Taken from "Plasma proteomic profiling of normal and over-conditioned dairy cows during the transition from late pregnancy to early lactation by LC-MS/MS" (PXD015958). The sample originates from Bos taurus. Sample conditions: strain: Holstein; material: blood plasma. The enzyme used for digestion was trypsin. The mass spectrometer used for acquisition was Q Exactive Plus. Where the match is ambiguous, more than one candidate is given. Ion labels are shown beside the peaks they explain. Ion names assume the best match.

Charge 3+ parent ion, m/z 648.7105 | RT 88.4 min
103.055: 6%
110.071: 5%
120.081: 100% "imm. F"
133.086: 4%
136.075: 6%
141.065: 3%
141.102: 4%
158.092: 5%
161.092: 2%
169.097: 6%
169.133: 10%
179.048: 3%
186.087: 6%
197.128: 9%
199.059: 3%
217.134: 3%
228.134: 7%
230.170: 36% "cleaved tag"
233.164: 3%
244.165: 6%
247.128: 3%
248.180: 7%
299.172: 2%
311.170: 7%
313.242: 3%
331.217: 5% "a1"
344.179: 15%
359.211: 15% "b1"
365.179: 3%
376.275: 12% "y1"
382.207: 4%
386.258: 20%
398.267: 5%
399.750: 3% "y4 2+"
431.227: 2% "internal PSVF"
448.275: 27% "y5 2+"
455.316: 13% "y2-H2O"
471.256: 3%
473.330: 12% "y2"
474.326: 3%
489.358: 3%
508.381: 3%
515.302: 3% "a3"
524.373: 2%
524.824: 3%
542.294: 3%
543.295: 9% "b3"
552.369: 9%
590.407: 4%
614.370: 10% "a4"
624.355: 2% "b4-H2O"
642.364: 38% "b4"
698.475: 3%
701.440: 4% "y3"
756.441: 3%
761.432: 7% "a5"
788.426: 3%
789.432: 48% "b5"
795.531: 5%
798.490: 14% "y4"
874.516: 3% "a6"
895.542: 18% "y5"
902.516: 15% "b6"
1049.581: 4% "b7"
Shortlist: {"[+229.1629]-EPSVFIFPPK[+100.0160]PK[+229.1629]": "90%"}
Elemental formula: C89[13C]8H148N16[15N]2O23
Calculated monoisotopic mass: 1943.1174 Da
Bond coverage: 10 of 11
Observed mass: 1943.110 Da